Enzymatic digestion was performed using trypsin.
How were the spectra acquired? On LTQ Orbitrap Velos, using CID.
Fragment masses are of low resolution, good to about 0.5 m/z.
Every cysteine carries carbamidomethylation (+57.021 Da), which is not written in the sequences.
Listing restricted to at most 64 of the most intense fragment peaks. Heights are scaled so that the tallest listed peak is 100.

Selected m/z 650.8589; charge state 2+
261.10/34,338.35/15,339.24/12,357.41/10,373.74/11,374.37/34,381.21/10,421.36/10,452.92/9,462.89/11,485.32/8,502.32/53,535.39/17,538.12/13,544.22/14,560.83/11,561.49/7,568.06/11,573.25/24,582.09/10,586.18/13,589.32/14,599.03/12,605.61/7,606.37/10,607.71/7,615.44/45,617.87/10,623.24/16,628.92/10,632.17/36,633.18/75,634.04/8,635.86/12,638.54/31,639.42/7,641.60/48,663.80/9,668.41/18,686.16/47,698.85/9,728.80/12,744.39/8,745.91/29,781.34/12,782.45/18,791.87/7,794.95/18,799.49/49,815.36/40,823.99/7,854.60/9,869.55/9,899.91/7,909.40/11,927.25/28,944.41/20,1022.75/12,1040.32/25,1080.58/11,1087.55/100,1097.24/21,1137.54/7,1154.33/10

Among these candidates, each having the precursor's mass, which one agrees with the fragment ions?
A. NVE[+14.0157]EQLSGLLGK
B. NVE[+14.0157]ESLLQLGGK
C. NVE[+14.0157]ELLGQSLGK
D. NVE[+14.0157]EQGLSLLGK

Choose B, NVE[+14.0157]ESLLQLGGK. The b and y ion matches total 7 for A, 17 for B, 9 for C and 7 for D.

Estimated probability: 0.90
Assigned peaks: y3+ = 261.10; y4+ = 374.37; y5-NH3+ = 485.32; y5+ = 502.32; y10++ = 544.22; b5+ = 573.25; y6+ = 615.44; precursor-H2O++ = 641.60; b6-H2O+ = 668.41; b6+ = 686.16; b7-H2O+ = 781.34; b7+ = 799.49; y8+ = 815.36; b8-H2O+ = 909.40; b8+ = 927.25; y9+ = 944.41; b9+ = 1040.32; b10-NH3+ = 1080.58; y10+ = 1087.55; b11-NH3+ = 1137.54